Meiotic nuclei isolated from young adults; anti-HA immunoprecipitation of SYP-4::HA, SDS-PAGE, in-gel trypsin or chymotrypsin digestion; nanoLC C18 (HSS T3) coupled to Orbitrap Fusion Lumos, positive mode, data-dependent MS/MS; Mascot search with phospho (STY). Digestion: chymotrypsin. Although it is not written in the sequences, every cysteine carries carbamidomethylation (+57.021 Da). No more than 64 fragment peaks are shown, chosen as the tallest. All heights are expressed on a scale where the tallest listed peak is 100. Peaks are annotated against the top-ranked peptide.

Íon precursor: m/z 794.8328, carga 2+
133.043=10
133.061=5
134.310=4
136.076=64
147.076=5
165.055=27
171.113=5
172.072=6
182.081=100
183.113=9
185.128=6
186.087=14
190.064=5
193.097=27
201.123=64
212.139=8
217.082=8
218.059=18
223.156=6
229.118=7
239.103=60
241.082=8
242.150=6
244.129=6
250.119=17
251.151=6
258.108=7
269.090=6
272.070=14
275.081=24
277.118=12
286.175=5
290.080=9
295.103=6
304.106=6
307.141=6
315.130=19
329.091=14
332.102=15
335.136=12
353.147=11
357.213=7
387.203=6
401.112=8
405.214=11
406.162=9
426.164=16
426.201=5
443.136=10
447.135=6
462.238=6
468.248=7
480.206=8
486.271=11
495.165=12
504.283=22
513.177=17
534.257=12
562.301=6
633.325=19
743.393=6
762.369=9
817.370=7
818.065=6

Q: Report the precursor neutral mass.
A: Computed: 1587.651 Da. Method: (m/z − 1.00728) × 2.

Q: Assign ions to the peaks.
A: 182.081 is y1+, 136.076 is imm Y, 201.123 is a2+, 239.103 is y2+, 275.081 is int CGG, 504.283 is b4+, 633.325 is b5+, 315.130 is int EGQ, 218.059 is int CG, 513.177 is y5+, 332.102 is int CGGG, 272.070 is int EC-H2O, 186.087 is int GQ, 277.118 is int FE, 534.257 is int KFEE, 335.136 is y4-H2O+, 353.147 is y4+, 486.271 is b4-H2O+, 405.214 is int KFE, 133.043 is imm C(cam), 406.162 is int FEE, 290.080 is int EC, 762.369 is b6+, 229.118 is b2+, 258.108 is int QE, 357.213 is b3+, 172.072 is int GGG, 387.203 is int KFE-H2O, 190.064 is int CG-CO

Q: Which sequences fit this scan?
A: DIKFEEGQECGGGY
Reliability: 99%
Close rivals: nothing close